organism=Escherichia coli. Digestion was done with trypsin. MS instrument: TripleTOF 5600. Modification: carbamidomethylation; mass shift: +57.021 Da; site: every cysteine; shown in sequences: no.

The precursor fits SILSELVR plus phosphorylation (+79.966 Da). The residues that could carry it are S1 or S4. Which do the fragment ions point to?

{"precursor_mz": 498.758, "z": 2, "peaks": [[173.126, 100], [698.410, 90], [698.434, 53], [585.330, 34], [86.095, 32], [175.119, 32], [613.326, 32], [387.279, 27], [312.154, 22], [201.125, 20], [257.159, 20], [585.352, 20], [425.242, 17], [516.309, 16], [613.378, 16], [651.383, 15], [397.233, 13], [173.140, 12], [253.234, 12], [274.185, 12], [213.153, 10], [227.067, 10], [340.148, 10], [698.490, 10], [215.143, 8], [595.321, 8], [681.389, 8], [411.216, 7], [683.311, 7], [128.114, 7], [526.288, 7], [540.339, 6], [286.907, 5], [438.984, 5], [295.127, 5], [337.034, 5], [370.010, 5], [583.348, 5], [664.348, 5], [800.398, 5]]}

Supporting ion data: b_2 at 201.125 and y_5 at 683.311. Fit: S4, not S1. The modification lies on S4, hence SILS(ph)ELVR.

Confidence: 0.99
Identified fragments:
86.095,imm L/I
173.126,a_2
175.119,y_1
201.125,b_2
257.159,y_2-NH3
274.185,y_2
387.279,y_3
516.309,y_4
585.330,y_5-H3PO4
683.311,y_5
698.410,y_6-H3PO4